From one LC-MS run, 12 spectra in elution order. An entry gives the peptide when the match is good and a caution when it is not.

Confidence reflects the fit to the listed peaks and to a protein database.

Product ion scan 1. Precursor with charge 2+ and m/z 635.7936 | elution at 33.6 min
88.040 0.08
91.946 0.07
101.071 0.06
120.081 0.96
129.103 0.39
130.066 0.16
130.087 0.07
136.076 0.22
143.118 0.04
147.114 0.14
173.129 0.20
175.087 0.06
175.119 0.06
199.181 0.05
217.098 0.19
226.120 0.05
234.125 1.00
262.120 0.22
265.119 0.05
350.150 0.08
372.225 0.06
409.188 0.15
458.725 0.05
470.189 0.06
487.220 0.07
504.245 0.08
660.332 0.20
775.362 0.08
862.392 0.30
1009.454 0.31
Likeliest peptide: NFFSDGVNNEK
Match confidence: high
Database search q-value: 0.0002 | Organism: Dictyostelium discoideum | Order taken from the database: N1-F2, G6-V7, N8-E10
Labelled peaks: 88.040 -> imm D, 120.081 -> imm F, 129.103 -> y1-H2O, 130.087 -> y1-NH3, 147.114 -> y1, 234.125 -> a2, 262.120 -> b2, 409.188 -> b3, 487.220 -> y4-NH3, 504.245 -> y4, 660.332 -> y6, 775.362 -> y7, 862.392 -> y8, 1009.454 -> y9

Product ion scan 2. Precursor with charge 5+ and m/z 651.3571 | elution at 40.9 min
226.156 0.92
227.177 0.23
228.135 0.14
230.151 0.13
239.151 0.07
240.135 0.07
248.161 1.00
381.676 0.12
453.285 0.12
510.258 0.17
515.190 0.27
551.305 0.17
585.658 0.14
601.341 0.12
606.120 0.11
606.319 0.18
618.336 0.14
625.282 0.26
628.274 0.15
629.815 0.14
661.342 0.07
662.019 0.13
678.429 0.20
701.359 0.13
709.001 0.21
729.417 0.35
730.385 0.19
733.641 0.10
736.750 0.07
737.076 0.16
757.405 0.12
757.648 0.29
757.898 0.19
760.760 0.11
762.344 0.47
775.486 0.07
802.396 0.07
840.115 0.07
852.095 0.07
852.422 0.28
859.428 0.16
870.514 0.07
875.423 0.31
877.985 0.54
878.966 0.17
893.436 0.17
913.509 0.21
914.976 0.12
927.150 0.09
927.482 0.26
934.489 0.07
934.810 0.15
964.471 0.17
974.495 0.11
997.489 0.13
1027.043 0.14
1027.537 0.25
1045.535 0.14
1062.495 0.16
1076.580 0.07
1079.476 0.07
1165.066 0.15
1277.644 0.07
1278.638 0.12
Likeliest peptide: ILPKPKPVQKPVSHDGIDEEAVLHDFDTK
Match confidence: fairly high
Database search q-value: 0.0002 | Organism: Dictyostelium discoideum | Order taken from the database: P3-K4, P5-K6, P7-K10, P11-H14, D15-E20, F26-D27, T28-K29
Labelled peaks: 227.177 -> b2, 230.151 -> y2-H2O, 248.161 -> y2, 381.676 -> y6^2+, 453.285 -> int KPVQ, 510.258 -> y4, 515.190 -> int HDFD, 606.120 -> y27^5+, 606.319 -> y27^5+ 13C, 625.282 -> y5, 678.429 -> int PKPVQK, 736.750 -> b20^3+, 762.344 -> y6, 775.486 -> b14^2+, 859.428 -> y23^3+, 875.423 -> y7, 934.489 -> y25^3+, 974.495 -> y8, 1045.535 -> y9, 1062.495 -> y19^2+

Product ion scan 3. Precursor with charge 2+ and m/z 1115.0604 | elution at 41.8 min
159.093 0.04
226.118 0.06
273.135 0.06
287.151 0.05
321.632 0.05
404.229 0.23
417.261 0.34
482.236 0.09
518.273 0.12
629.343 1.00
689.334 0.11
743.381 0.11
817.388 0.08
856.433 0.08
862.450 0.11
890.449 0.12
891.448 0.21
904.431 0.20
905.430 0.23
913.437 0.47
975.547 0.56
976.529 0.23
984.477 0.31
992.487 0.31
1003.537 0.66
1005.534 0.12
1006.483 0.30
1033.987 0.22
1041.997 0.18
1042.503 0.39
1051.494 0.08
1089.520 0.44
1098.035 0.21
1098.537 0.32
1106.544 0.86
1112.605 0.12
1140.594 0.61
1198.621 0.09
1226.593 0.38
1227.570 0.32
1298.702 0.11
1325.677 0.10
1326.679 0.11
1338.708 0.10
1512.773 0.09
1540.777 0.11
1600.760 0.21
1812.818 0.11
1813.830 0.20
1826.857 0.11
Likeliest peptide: LFRPDNFIHGQSGAGNNWAK
Match confidence: high
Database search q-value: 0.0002 | Organism: Dictyostelium discoideum | Order taken from the database: L1-R3, P4-D5, G10-Q11, G13-A14, G15-N16
Labelled peaks: 159.093 -> imm W, 404.229 -> y3, 417.261 -> b3, 518.273 -> y4, 629.343 -> b5, 689.334 -> y6, 743.381 -> b6, 817.388 -> y8, 856.433 -> b16^2+, 890.449 -> b7, 904.431 -> y9, 905.430 -> y9 13C, 913.437 -> b17^2+, 975.547 -> a8, 1003.537 -> b8, 1006.483 -> b18^2+, 1041.997 -> b19^2+, 1042.503 -> b19^2+ 13C, 1089.520 -> y11, 1106.544 -> p-NH3^2+, 1112.605 -> a9, 1140.594 -> b9, 1325.677 -> b11, 1326.679 -> b11 13C, 1512.773 -> a14, 1540.777 -> b14, 1600.760 -> y15, 1812.818 -> y17, 1813.830 -> y17 13C

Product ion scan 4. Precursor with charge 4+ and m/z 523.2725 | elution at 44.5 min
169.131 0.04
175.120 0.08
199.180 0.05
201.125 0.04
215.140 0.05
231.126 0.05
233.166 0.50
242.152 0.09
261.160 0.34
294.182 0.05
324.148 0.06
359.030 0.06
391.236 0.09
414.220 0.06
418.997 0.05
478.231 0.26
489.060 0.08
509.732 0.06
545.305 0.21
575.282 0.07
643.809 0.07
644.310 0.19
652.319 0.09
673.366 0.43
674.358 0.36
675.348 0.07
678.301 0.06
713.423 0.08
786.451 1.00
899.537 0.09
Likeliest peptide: KFSDPVIQSDMKHWPFK
Match confidence: fairly high
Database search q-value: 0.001 | Organism: Dictyostelium discoideum | Order taken from the database: K1-D4, Q8-W14, F16-K17
Labelled peaks: 294.182 -> y2, 391.236 -> y3, 478.231 -> b4, 575.282 -> b5, 643.809 -> y10-NH3^2+, 652.319 -> y10^2+, 674.358 -> b6

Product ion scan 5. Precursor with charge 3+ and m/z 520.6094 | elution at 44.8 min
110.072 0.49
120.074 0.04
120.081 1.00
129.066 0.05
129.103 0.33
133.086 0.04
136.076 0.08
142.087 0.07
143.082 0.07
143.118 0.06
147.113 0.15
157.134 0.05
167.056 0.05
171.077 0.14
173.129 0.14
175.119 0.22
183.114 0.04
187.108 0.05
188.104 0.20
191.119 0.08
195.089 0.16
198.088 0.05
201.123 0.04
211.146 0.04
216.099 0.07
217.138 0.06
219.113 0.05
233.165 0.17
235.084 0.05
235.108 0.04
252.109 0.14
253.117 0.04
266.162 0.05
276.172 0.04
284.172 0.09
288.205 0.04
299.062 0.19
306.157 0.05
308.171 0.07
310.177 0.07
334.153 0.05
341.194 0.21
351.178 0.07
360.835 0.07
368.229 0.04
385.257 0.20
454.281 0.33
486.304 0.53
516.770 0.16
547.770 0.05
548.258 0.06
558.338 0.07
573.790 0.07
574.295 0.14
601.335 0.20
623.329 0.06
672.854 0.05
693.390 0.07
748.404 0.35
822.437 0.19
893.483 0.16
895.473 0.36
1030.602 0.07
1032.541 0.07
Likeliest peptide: NTVVNHFFDTPIR
Match confidence: high
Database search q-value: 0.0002 | Order taken from the database: N1-T2
Labelled peaks: 110.072 -> imm H, 120.081 -> imm F, 173.129 -> int TV-CO, 175.119 -> y1, 183.114 -> int TV-H2O, 188.104 -> a2, 198.088 -> b2-H2O, 201.123 -> int TV, 211.146 -> int PI, 216.099 -> b2, 252.109 -> int NH, 288.205 -> y2, 351.178 -> int VNH, 368.229 -> y3-NH3, 385.257 -> y3, 486.304 -> y4, 516.770 -> y8^2+, 573.790 -> y9^2+, 601.335 -> y5, 623.329 -> y10^2+, 672.854 -> y11^2+, 748.404 -> y6, 895.473 -> y7, 1032.541 -> y8

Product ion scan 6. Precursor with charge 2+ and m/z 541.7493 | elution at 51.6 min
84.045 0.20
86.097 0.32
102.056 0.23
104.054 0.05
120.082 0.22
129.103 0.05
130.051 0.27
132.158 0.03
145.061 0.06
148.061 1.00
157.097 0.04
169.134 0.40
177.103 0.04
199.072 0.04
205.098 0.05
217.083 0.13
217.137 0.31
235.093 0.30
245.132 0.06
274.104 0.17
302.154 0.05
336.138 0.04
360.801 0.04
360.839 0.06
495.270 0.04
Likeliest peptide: LMGFEGGVGSE
Match confidence: fairly high
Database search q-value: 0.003 | Organism: Dictyostelium discoideum | Order taken from the database: L1-M2, F4-G9
Labelled peaks: 84.045 -> imm E-H2O, 86.097 -> imm L/I, 102.056 -> imm E, 104.054 -> imm M, 120.082 -> imm F, 129.103 -> int GV-CO, 130.051 -> y1-H2O, 145.061 -> int GS, 148.061 -> y1, 157.097 -> int GV, 177.103 -> int GF-CO, 205.098 -> int GF, 217.083 -> y2-H2O, 217.137 -> a2, 235.093 -> y2, 245.132 -> b2, 274.104 -> y3-H2O, 302.154 -> b3, 336.138 -> int MGF

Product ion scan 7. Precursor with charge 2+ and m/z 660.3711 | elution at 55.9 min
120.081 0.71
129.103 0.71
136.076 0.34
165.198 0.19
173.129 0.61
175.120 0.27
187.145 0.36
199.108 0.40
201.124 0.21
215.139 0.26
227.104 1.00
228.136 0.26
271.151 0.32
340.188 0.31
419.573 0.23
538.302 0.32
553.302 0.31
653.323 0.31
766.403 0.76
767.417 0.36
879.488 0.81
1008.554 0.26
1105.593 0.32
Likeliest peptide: ITPEILDSIYR
Match confidence: high
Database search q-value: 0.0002 | Organism: Dictyostelium discoideum | Order taken from the database: I1-T2, S8-Y10
Labelled peaks: 136.076 -> imm Y, 173.129 -> int SI-CO, 175.120 -> y1, 187.145 -> a2, 199.108 -> int TP, 201.124 -> int SI, 215.139 -> b2, 227.104 -> int PE, 340.188 -> int PEI, 538.302 -> y4, 553.302 -> y9^2+, 653.323 -> y5, 766.403 -> y6, 879.488 -> y7, 1008.554 -> y8, 1105.593 -> y9

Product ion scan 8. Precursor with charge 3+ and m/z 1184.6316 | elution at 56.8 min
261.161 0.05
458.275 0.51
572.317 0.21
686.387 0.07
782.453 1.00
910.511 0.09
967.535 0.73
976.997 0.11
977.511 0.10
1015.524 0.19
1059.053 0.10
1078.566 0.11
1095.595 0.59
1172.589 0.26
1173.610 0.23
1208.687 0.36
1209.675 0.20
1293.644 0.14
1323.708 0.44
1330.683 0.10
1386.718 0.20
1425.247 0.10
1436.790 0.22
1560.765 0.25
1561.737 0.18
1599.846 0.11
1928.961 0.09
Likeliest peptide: IFNGSGKPVDKGPNVLAEEYLDIQGQPINPSVR
Match confidence: fairly high
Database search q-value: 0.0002 | Organism: Dictyostelium discoideum | Order taken from the database: I1-F2, N3-D10, K11-L16, A17-E19, P27-I28, P30-R33
Labelled peaks: 261.161 -> b2, 458.275 -> y4, 572.317 -> y5, 782.453 -> y7, 910.511 -> y8, 967.535 -> y9, 1015.524 -> b10, 1078.566 -> y10-NH3, 1095.595 -> y10, 1172.589 -> b22^2+, 1208.687 -> y11, 1323.708 -> y12, 1425.247 -> b27-H2O^2+, 1436.790 -> y13, 1599.846 -> y14, 1928.961 -> y17

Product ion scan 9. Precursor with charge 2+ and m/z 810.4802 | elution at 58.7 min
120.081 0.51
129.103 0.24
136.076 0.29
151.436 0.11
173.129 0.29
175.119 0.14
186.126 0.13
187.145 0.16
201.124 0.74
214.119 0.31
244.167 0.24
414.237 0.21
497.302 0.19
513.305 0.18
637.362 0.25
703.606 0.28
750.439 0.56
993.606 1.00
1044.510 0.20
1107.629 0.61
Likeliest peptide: SLVNVNPPESIILPK
Match confidence: fairly high
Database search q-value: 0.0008 | Organism: Dictyostelium discoideum | Order taken from the database: S1-L2, V3-N4, P7-L13, P14-K15
Labelled peaks: 129.103 -> y1-H2O, 173.129 -> a2, 186.126 -> int VN-CO, 201.124 -> b2, 214.119 -> int VN, 244.167 -> y2, 414.237 -> b4, 497.302 -> y9^2+, 513.305 -> b5, 637.362 -> int PPESII, 993.606 -> y9, 1107.629 -> y10

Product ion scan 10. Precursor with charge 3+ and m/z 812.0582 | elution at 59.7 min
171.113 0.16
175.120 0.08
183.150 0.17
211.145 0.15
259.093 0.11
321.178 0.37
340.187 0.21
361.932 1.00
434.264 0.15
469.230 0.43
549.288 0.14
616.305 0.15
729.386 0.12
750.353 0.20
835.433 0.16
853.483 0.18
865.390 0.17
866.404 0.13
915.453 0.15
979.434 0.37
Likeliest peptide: LGEPIEEFIANNQNDNSDLSSK
Match confidence: fairly high
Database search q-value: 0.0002 | Organism: Dictyostelium discoideum | Order taken from the database: L1-G2, E3-F8, I9-Q13, D15-S17, S20-K22
Labelled peaks: 171.113 -> b2, 321.178 -> y3, 340.187 -> int EPI, 434.264 -> y4, 469.230 -> int EPIE, 549.288 -> y5, 729.386 -> int PIEEFI, 865.390 -> y8, 915.453 -> b8, 979.434 -> y9

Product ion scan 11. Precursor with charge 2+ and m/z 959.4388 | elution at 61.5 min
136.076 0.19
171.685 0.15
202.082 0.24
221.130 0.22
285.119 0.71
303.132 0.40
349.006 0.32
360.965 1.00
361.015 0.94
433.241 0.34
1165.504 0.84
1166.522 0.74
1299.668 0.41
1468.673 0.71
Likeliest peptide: SNTFGFVDMEDLETANK
Match confidence: fairly high
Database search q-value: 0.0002 | Organism: Dictyostelium discoideum | Order taken from the database: S1-N2, G5-V7, D8-E13, T14-K17
Labelled peaks: 202.082 -> b2, 285.119 -> b3-H2O, 303.132 -> b3, 433.241 -> y4, 1165.504 -> y10, 1468.673 -> y13

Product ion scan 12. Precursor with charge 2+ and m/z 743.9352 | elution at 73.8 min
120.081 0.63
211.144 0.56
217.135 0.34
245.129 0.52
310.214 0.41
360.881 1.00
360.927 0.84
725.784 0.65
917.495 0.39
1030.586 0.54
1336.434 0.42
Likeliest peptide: FPIVLDAAASLIEK
Match confidence: low
Labelled peaks: 120.081 -> imm F, 217.135 -> a2, 245.129 -> b2, 310.214 -> int PIV, 917.495 -> y9, 1030.586 -> y10

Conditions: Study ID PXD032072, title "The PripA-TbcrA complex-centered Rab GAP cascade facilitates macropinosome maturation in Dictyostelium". The sample analysed here came from Dictyostelium discoideum. The study identifies the PripA-TbcrA complex acting as a Rab GAP cascade during macropinosome maturation in Dictyostelium. Proteins bound to PripA-GFP were pulled down with anti-GFP beads, separated by SDS-PAGE, and each lane was cut into three slices for LC-MS/MS. Anti-GFP immunoprecipitation from cell lysates, SDS-PAGE, lane cut into three slices, in-gel trypsin digestion; Easy-nLC1000 C18 120 min gradient, Q Exactive top-15 DDA HCD. Proteins were proteolysed with trypsin. Mass spectrometer Q Exactive, fragmentation HCD.